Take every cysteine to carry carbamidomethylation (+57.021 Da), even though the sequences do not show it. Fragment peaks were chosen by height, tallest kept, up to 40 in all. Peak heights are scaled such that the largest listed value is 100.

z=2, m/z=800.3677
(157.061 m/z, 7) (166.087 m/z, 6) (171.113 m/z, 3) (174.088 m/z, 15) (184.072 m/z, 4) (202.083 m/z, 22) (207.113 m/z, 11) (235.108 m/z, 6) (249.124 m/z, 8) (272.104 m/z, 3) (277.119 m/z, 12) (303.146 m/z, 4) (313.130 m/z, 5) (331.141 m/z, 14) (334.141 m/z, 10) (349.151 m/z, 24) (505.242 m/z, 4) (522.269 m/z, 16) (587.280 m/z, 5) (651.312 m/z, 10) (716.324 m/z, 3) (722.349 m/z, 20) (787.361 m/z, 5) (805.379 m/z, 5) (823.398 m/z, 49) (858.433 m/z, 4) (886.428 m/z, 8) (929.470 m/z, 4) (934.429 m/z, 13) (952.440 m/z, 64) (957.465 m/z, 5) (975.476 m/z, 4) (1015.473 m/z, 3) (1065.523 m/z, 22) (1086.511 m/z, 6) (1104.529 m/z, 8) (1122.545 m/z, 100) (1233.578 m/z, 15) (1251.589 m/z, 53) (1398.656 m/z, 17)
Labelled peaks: y10 at 1122.545, y8 at 952.440, y11 at 1251.589, y7 at 823.398, b3 at 349.151, y9 at 1065.523, b2 at 202.083, y6 at 722.349, y12 at 1398.656, y4 at 522.269, a2 at 174.088, y11-H2O at 1233.578, b3-H2O at 331.141, y8-H2O at 934.429, int. FE at 277.119, int. SF-CO at 207.113, int. FEG at 334.141, y5 at 651.312, int. FE-CO at 249.124, y10-H2O at 1104.529, int. SF at 235.108, y1 at 166.087, y7-H2O at 805.379, b2-H2O at 184.072, y4-NH3 at 505.242, int. GL at 171.113
Suggested sequence: NSFEGLETAEREAF (confidence 99%)
Elemental formula: C69H102N18O26; Precursor mass error: -0.3 ppm; Matched intensity: 89%; Protein: Coiled-coil domain-containing protein 51 (CELE_ZC477.3, H2KZ70); Protein positions: 119-132; Stretches of unproven order: N1-S2, R11-A13

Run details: Sample species: Caenorhabditis elegans. The sample: strain: syp-4::ha(ie29); gfp::cosa-1(meIs8); genotype: HA-tagged SYP-4, GFP-tagged COSA-1; material: meiotic nuclei from germline; time: young adult (48 hours after L1); medium: peptone-enriched nematode growth medium with E. coli OP50; treatment: bait: anti-HA antibody (SYP-4::HA); extract: anti-HA immunoprecipitation, in-gel digestion. For digestion, chymotrypsin was used.